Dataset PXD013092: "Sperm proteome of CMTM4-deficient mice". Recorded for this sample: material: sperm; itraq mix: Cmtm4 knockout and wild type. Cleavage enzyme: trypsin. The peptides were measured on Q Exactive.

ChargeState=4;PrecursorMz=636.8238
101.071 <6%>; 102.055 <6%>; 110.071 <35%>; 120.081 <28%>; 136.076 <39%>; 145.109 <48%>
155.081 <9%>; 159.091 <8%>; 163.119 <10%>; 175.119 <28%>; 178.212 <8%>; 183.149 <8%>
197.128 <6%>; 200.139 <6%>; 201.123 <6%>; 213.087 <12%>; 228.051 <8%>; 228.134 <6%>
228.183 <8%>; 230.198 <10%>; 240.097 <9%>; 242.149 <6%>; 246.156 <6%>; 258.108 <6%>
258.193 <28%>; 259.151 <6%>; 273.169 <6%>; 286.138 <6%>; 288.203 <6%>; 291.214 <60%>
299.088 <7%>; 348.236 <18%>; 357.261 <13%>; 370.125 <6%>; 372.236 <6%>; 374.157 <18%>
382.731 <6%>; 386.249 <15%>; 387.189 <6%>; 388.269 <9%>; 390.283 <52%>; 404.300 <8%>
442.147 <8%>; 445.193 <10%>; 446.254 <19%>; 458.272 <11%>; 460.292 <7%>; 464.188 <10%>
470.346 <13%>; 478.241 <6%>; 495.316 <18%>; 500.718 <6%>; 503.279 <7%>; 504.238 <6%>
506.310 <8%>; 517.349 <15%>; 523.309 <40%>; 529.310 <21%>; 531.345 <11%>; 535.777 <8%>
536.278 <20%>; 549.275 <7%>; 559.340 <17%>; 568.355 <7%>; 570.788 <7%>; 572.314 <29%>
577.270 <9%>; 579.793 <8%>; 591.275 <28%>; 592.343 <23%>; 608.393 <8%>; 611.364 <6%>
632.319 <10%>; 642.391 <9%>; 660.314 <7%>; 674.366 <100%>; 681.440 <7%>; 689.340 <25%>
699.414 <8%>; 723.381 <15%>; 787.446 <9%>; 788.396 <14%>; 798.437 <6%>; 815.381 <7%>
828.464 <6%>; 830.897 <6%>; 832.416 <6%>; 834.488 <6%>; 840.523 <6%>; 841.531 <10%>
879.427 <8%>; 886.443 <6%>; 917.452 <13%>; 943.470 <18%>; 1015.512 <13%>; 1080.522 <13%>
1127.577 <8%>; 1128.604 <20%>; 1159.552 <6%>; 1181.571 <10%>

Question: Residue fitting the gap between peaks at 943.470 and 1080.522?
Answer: They sit 137.052 apart, and that matches histidine (H) (residue mass 137.059).

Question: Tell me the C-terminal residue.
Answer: That is lysine (K).

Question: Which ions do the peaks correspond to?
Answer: 291.214 -> y1; 390.283 -> y2; 592.343 -> y4; 723.381 -> y5; 886.443 -> y6; 943.470 -> y7; 1080.522 -> y8; 1181.571 -> y9; 830.897 -> y14 2+; 879.427 -> y15 2+; 258.193 -> b1; 446.254 -> b3; 559.340 -> b4; 674.366 -> b5; 787.446 -> b6; 230.198 -> a1; 531.345 -> a4; 632.319 -> p-H2O 4+; 286.138 -> internal-GLD; 464.188 -> internal-PDGGH; 577.270 -> internal-PDGGHL; 110.071 -> H immonium; 136.076 -> Y immonium; 145.109 -> cleaved tag

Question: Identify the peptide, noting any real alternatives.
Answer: [iTRAQ4plex]-IMGLDLPDGGHLTHGYMSDVK[iTRAQ4plex] - 0.99

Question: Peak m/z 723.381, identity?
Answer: Ion y5 is the peak at m/z 723.381: the last 5 residues (MSDVK), charge 1+.

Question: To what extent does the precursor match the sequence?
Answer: Expected m/z 636.8262; deviation -3.7 ppm.

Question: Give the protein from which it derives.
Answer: Serine hydroxymethyltransferase, mitochondrial (Shmt2, Q9CZN7), residues 161 to 181.